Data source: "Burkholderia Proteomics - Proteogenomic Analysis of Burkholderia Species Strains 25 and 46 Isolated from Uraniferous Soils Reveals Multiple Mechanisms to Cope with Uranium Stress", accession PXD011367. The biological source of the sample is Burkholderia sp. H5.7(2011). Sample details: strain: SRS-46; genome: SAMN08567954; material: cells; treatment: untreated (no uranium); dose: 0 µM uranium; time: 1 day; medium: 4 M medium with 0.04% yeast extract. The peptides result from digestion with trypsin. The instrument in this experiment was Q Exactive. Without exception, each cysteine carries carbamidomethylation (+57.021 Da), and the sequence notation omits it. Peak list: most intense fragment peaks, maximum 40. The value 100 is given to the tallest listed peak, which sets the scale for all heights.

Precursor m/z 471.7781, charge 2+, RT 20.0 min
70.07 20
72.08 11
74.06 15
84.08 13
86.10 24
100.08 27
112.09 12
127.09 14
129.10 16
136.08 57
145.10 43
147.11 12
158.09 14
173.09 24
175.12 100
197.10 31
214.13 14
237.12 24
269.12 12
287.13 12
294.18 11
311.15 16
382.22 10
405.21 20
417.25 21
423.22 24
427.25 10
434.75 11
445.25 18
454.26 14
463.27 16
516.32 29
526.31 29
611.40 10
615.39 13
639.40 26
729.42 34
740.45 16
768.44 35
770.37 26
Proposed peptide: GRNVVLER
Reliability: 70%
Close rivals: GRNVVIER, probability 30%
Mass alone cannot separate the I and L versions.
Matched peaks under the best match:
* 175.12 = y1
* 768.44 = b7
* 729.42 = y6
* 197.10 = b2-NH3
* 516.32 = y4
* 526.31 = b5
* 639.40 = b6
* 86.10 = L/I immonium
* 417.25 = y3
* 740.45 = a7
* 311.15 = b3-NH3
* 463.27 = precursor-NH3^2
* 214.13 = b2
* 158.09 = y1-NH3
* 615.39 = y5
* 287.13 = y2-NH3
* 112.09 = R-NH3 immonium
* 434.75 = y7-NH3^2
* 72.08 = V immonium
* 427.25 = b4
* 611.40 = a6